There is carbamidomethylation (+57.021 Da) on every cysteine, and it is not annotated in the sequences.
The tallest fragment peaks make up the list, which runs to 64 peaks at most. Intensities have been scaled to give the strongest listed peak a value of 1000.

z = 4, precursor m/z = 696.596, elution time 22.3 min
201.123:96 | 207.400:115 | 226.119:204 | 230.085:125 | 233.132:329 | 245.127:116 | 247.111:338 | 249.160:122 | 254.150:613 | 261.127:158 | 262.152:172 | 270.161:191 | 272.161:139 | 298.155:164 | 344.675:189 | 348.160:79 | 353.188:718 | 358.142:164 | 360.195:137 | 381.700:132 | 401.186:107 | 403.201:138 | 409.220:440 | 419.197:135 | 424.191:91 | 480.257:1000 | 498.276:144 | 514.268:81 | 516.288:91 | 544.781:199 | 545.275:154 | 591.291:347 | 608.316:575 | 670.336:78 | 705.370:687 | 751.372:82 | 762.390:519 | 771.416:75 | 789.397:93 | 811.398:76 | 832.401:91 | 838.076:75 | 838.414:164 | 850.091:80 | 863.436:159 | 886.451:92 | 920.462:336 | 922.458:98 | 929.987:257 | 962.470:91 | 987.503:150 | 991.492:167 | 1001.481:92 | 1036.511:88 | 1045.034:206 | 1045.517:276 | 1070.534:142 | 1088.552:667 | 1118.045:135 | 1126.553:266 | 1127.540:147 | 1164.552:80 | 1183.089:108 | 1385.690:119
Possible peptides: {"ATVM(+15.99)LYDDGNKRW(+15.99)LPAGTGPQAFSR": "about even"}
Fragment annotation: {"480.257": "y4", "353.188": "y6++", "705.370": "y6", "1088.552": "y11", "254.150": "b3-H2O", "608.316": "y5", "762.390": "y7", "409.220": "y3", "591.291": "y5-NH3", "247.111": "VM(+15.99) internal", "920.462": "y9", "233.132": "M(+15.99)L-CO internal", "1126.553": "y20++", "929.987": "y17++", "226.119": "PQ internal", "544.781": "y11++", "344.675": "y6-NH3++", "262.152": "y2", "991.492": "y10", "838.414": "y22+++ 13C", "863.436": "y8", "261.127": "M(+15.99)L internal", "987.503": "y18++", "1070.534": "y11-H2O", "272.161": "b3", "360.195": "VM(+15.99)L internal", "1118.045": "y20-NH3++", "419.197": "b4", "381.700": "y7++", "1385.690": "y13-H2O", "245.127": "y2-NH3", "1183.089": "y21++", "401.186": "b4-H2O", "201.123": "TV internal", "424.191": "M(+15.99)LY internal", "1036.511": "y19-NH3++", "751.372": "y20+++", "514.268": "b5-H2O", "348.160": "TVM(+15.99) internal", "838.076": "y22+++"}

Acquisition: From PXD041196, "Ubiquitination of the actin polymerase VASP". Derived from Homo sapiens. Conditions of this sample: strain: HEK293; material: immunoprecipitated Myc-VASP gel band; genotype: overexpression of Myc-tagged human VASP; treatment: MG-132; dose: 10 µM; time: 1 h; extract: Myc immunoprecipitation. Peptides were produced with trypsin as the protease. Measured on Q Exactive HF (HCD).